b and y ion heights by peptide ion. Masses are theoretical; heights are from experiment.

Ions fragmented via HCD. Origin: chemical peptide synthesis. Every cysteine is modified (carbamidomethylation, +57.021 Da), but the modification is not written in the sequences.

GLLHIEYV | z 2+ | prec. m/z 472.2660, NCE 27
663.3824   100 (b6) | 118.0863   61 (y1) | 826.4457   61 (b7) | 281.1496   37 (y2) | 534.3398   25 (b5)
421.2558   22 (b4) | 773.4192   7 (y6) | 171.1128   4 (b2) | 332.1949   4 (b6++) | 413.7265   3 (b7++)
660.3351   2 (y5) | 284.1969   1 (b3)

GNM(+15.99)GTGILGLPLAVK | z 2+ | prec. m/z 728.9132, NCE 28
697.4607   100 (y7) | 810.5447   91 (y8) | 527.3552   90 (y5) | 980.6503   58 (y10) | 1138.7194   41 (y12)
319.1071   19 (b3) | 923.6288   18 (y9) | 1081.6980   15 (y11) | 147.1128   14 (y1) | 246.1812   13 (y2)
640.4392   13 (y6) | 317.2183   12 (y3) | 643.3810   11 (y13++) | 477.1762   10 (b5) | 647.2817   8 (b7)
930.4713   8 (b10) | 172.0717   8 (b2) | 760.3658   7 (b8) | 376.1285   6 (b4) | 534.1977   3 (b6)
430.3024   3 (y4) | 700.4025   2 (y14++) | 817.3873   2 (b9) | 1211.6453   2 (b13) | 1140.6082   2 (b12)
1310.7137   2 (b14) | 1285.7548   2 (y13) | 1027.5240   1 (b11)

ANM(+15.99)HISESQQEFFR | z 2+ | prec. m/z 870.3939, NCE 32
1157.5222   100 (y9) | 1270.6062   37 (y10) | 470.1816   20 (b4) | 941.4476   20 (y7) | 704.3362   18 (y11++)
1070.4901   14 (y8) | 583.2657   13 (b5) | 1407.6652   12 (y11) | 175.1190   10 (y1) | 333.1227   8 (b3)
469.2558   8 (y3) | 186.0873   6 (b2) | 799.3403   6 (b7) | 726.3569   5 (y5) | 598.2984   5 (y4)
854.4155   4 (y6) | 322.1874   4 (y2) | 777.8539   3 (y12++) | 670.2977   2 (b6) | 834.8754   2 (y13++)
1142.4895   1 (b10) | 1565.6689   1 (b13) | 1014.4309   1 (b9) | 1418.6005   1 (b12)

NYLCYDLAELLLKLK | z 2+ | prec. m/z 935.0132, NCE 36
278.1135   100 (b2) | 391.1976   97 (b3) | 501.3759   43 (y4) | 388.2918   27 (y3) | 260.1969   27 (y2)
927.6237   25 (y8) | 1318.7981   23 (y11) | 1478.8287   22 (y12) | 856.5866   21 (y7) | 1155.7347   20 (y10)
147.1128   18 (y1) | 727.5440   18 (y6) | 614.4600   16 (y5) | 1040.7078   15 (y9) | 1591.9127   4 (y13)

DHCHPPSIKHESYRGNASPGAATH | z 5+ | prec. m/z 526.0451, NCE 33
156.0768   100 (y1) | 277.1401   50 (y6++) | 553.2729   32 (y6) | 253.0931   27 (b2) | 456.2201   25 (y5)
413.1238   21 (b3) | 257.1244   21 (y2) | 550.1827   19 (b4) | 660.6609   12 (y19+++) | 691.9818   10 (b18+++)
662.9711   10 (b17+++) | 693.0118   9 (y20+++) | 639.2921   8 (b16+++) | 328.1616   8 (y3) | 518.9063   8 (y15+++)
399.1987   7 (y4) | 743.3398   6 (b20+++) | 709.3264   6 (y14++) | 275.5950   6 (b4++) | 644.8051   6 (y13++)
536.7533   3 (b9++) | 601.2891   3 (y12++) | 640.3049   3 (y7) | 446.8718   3 (b11+++) | 777.8558   3 (y15++)
628.3100   2 (y18+++) | 767.0189   2 (b21+++) | 599.2993   2 (y17+++) | 324.1214   2 (b5++) | 403.8576   2 (b10+++)
416.1638   2 (b7++) | 320.6561   2 (y7++) | 605.2827   1 (b10++) | 944.4043   1 (b8) | 200.1030   1 (y4++)
669.8040   1 (b11++) | 1072.4993   1 (b9) | 1037.4690   1 (b18++) | 473.2200   1 (y14+++) | 958.4344   1 (b16++)
561.6046   1 (y16+++) | 129.0659   1 (y2++)

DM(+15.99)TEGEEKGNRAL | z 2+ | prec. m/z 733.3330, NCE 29
675.8195   100 (y12++) | 973.5061   84 (y9) | 602.3018   78 (y11++) | 530.3045   72 (y5) | 263.0696   58 (b2)
787.4421   50 (y7) | 658.3995   48 (y6) | 632.2672   31 (b11++) | 1203.5964   27 (y11) | 1102.5487   26 (y10)
364.1173   26 (b3) | 667.7857   24 (b12++) | 487.2567   24 (y9++) | 551.7780   22 (y10++) | 493.1599   15 (b4)
916.4847   14 (y8) | 473.2831   12 (y4) | 679.2239   9 (b6) | 808.2665   9 (b7) | 359.2401   8 (y3)
550.1813   4 (b5) | 203.1390   2 (y2) | 1107.4259   2 (b10) | 993.3830   2 (b9) | 936.3615   2 (b8)
458.7460   2 (y8++)

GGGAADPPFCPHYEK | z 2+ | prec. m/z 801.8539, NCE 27
1174.5350   100 (y9) | 587.7711   99 (y9++) | 429.1729   24 (b6) | 243.1088   15 (b4) | 1077.4822   13 (y8)
673.3304   13 (y5) | 314.1459   10 (b5) | 1289.5619   9 (y10) | 645.2846   5 (y10++) | 172.0717   4 (b3)
980.4294   4 (y7) | 1360.5990   4 (y11) | 439.2187   3 (y3) | 833.3610   3 (y6) | 770.3468   3 (b9)
147.1128   3 (y1) | 276.1554   3 (y2) | 930.3774   3 (b10) | 526.2256   3 (b7) | 576.2776   2 (y4)
539.2448   2 (y8++) | 1327.5525   2 (b13)

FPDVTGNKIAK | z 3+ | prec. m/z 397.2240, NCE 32
731.4410   100 (y7) | 147.1128   67 (y1) | 218.1499   66 (y2) | 630.3933   54 (y6) | 366.2242   44 (y7++)
945.5364   39 (y9) | 331.2340   38 (y3) | 521.7982   34 (y10++) | 830.5094   32 (y8) | 473.2718   29 (y9++)
459.3289   20 (y4) | 415.7584   16 (y8++) | 360.1554   15 (b3) | 245.1284   11 (b2) | 573.3719   10 (y5)
459.2238   6 (b4) | 315.7003   5 (y6++) | 230.1681   3 (y4++) | 287.1896   3 (y5++) | 560.2715   1 (b5)
617.2930   1 (b6)

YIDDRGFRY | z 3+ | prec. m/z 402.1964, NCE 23
464.7172   100 (y7++) | 521.2593   67 (y8++) | 407.2037   19 (y6++) | 277.1547   4 (b2) | 349.6903   4 (y5++)
182.0812   1 (y1) | 392.1816   1 (b3) | 542.2722   1 (y4)

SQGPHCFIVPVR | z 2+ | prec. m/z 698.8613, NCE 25
591.3160   100 (y10++) | 371.2401   65 (y3) | 1026.4825   49 (b9) | 562.8053   34 (y9++) | 890.4917   30 (y7)
1181.6248   25 (y10) | 927.4141   20 (b8) | 470.3085   20 (y4) | 730.4610   18 (y6) | 175.1190   17 (y1)
514.2789   16 (y8++) | 667.2617   11 (b6) | 1222.6038   7 (b11) | 583.3926   6 (y5) | 507.2310   6 (b5)
216.0979   6 (b2) | 655.3453   5 (y11++) | 273.1194   5 (b3) | 1124.6034   5 (y9) | 814.3301   5 (b7)

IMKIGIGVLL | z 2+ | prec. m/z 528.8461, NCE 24
245.1860   100 (y2) | 943.6009   54 (y9) | 463.2988   51 (b9++) | 245.1318   43 (b2) | 406.7568   39 (b8++)
925.5903   37 (b9) | 132.1019   31 (y1) | 656.4164   20 (b6) | 684.4655   19 (y7) | 713.4379   11 (b7)
486.3109   11 (b4) | 373.2268   9 (b3) | 571.3813   8 (y6) | 401.2758   6 (y4) | 543.3323   6 (b5)
472.3041   5 (y9++) | 514.3599   3 (y5) | 344.2544   2 (y3)

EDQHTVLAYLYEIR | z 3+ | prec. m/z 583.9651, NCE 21
580.3090   100 (y4) | 693.3930   40 (y5) | 894.4316   36 (b8) | 529.2511   33 (b9++) | 1057.4949   30 (b9)
856.4564   24 (y6) | 447.7194   20 (b8++) | 585.7931   19 (b10++) | 428.7318   19 (y6++) | 417.2456   17 (y3)
347.2001   16 (y5++) | 823.3945   11 (b7) | 927.4935   11 (y7) | 710.3104   9 (b6) | 412.2009   9 (b7++)
290.6581   8 (y4++) | 288.2030   7 (y2) | 1170.5790   6 (b10) | 464.2504   4 (y7++) | 355.6588   3 (b6++)
175.1190   2 (y1) | 667.3248   2 (b11++) | 611.2420   2 (b5) | 520.7924   1 (y8++) | 731.8461   1 (b12++)
753.4092   1 (y12++) | 306.1246   1 (b5++)

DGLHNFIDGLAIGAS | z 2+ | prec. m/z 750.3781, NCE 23
577.2855   100 (b11++) | 662.3383   72 (b13++) | 1153.5636   59 (b11) | 541.7669   38 (b10++) | 633.8275   34 (b12++)
347.1925   32 (y4) | 1082.5265   23 (b10) | 1266.6477   18 (b12) | 697.8568   18 (b14++) | 418.2296   16 (y5)
234.1084   15 (y3) | 797.3940   9 (b7) | 177.0870   8 (y2) | 969.4424   6 (b9) | 912.4210   5 (b8)
1323.6692   4 (b13) | 485.2249   4 (b9++) | 703.3621   3 (y8) | 106.0499   3 (y1) | 684.3100   3 (b6)
588.3351   2 (y7) | 423.1987   1 (b4) | 537.2416   1 (b5) | 286.1397   1 (b3) | 816.4462   1 (y9)
531.3137   1 (y6) | 173.0557   1 (b2) | 1077.5575   1 (y11)

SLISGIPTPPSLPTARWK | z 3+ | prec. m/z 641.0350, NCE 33
576.8298   100 (y10++) | 201.1234   22 (b2) | 675.8801   16 (y12++) | 758.4308   13 (y6) | 1152.6523   10 (y10)
1055.5996   8 (y9) | 528.3035   7 (y9++) | 1350.7528   5 (y12) | 458.2609   5 (b5) | 804.4489   5 (y15++)
627.3537   5 (y11++) | 314.2074   4 (b3) | 958.5469   2 (y8) | 379.7190   2 (y6++) | 147.1128   2 (y1)
571.3450   2 (b6) | 401.2395   2 (b4) | 860.9908   2 (y16++) | 760.9328   2 (y14++) | 871.5148   2 (y7)
732.4221   1 (y13++) | 1253.7001   1 (y11) | 661.3780   1 (y5) | 333.1921   1 (y2) | 489.2932   1 (y3)
560.3303   1 (y4) | 479.7771   1 (y8++)